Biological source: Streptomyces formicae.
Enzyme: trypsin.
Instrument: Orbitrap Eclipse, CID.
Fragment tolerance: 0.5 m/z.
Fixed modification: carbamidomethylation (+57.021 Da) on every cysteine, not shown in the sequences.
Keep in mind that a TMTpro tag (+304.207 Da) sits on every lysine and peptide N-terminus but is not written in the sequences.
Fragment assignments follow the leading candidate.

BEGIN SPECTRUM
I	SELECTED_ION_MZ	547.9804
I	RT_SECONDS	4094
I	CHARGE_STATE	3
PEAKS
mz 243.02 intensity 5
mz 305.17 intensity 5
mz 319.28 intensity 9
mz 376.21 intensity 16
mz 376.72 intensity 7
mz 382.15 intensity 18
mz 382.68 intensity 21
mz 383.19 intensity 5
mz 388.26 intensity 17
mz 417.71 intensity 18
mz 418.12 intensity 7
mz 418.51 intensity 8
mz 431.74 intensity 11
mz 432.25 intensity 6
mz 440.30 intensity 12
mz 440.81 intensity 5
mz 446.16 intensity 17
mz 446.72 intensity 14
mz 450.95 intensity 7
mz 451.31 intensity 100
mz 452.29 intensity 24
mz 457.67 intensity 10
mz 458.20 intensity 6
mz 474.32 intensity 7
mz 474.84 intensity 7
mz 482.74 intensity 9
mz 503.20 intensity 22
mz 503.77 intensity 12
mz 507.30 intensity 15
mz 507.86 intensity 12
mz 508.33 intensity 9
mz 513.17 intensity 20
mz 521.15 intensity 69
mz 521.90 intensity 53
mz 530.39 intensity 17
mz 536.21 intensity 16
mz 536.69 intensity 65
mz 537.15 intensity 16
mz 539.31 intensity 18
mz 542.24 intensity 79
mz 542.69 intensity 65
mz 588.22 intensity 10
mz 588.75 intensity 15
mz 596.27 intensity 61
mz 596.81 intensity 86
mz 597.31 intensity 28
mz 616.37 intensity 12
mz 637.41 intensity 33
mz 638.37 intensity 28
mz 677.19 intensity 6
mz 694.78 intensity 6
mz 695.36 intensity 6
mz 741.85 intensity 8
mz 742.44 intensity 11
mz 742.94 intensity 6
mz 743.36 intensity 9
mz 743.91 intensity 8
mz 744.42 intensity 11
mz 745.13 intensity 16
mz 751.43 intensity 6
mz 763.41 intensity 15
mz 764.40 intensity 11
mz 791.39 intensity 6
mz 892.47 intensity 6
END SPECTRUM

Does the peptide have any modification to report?
Yes, report oxidation on M4.

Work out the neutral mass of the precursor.
Using (m/z − 1.00728) × 3, the mass is 1640.919 Da.

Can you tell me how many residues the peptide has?
Its length is 9 residues.

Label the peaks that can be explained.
{"y1": 451.31, "y2": 637.41, "y2(2+)": 319.28, "y3": 751.43, "y3(2+)": 376.21, "y5(2+)": 440.30, "b3": 616.37, "b4": 763.41, "b4(2+)": 382.15, "b5(2+)": 417.71, "b6(2+)": 446.16, "b8(2+)": 596.81, "y4-NH3": 791.39, "b2 or b7(2+)": 503.20, "precursor-H2O(3+)": 542.24, "y1 isotope": 452.29}

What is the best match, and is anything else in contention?
  TPLM(ox)AGNWK, probability 0.99

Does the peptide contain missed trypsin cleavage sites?
Missed sites: 0.